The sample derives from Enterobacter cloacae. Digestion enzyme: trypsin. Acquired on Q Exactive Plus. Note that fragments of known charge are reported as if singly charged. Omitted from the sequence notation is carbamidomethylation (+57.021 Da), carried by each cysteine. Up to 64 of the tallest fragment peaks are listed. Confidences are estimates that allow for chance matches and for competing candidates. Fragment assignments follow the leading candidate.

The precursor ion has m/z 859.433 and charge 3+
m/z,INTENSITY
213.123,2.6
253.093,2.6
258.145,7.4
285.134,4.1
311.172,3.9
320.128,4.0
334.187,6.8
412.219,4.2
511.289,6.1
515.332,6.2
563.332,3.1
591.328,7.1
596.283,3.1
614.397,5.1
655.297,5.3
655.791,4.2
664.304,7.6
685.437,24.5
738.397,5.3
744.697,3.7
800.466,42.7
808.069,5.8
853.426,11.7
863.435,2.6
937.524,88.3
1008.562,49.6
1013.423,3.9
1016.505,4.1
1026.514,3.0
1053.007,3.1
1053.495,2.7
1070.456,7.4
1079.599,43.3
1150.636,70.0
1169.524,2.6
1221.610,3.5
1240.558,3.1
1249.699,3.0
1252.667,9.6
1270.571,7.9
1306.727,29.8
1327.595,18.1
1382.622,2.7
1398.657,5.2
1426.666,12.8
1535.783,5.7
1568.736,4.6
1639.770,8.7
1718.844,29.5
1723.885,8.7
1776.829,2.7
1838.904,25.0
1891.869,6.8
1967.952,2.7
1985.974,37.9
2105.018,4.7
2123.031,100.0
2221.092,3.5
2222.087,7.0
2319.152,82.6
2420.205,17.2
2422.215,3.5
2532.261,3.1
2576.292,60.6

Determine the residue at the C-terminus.
That is arginine (R).

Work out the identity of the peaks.
y20 (2123.031), y8 (937.524), y22 (2319.152), y11 (1150.636), prec (2576.292), y9 (1008.562), y10 (1079.599), y7 (800.466), y19 (1985.974), y13 (1306.727), y18 (1838.904), y6 (685.437), b13 (1327.595), y23 (2420.205), b14 (1426.666), b8 (853.426), y17 (1723.885), b17 (1639.770), b12 (1270.571), b13²⁺ (664.304), b3 (258.145), b6 (591.328), y21 (2222.087), b19 (1891.869), internal-PVH (334.187), y4 (515.332), y15 (1535.783), b13-H2O²⁺ (655.297), b7 (738.397), y5 (614.397), y20-H2O (2105.018), b16 (1568.736), b13-NH3²⁺ (655.791), internal-HF (285.134), a6 (563.332), y20-H2O²⁺ (1053.007), internal-PVHFD (596.283), y12 (1249.699), y19-H2O (1967.952), b18 (1776.829), internal-HD (253.093)

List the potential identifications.
GVTPVHFDSTNDGVAAAHDAVNLLR (99%)

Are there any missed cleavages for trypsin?
Zero missed sites.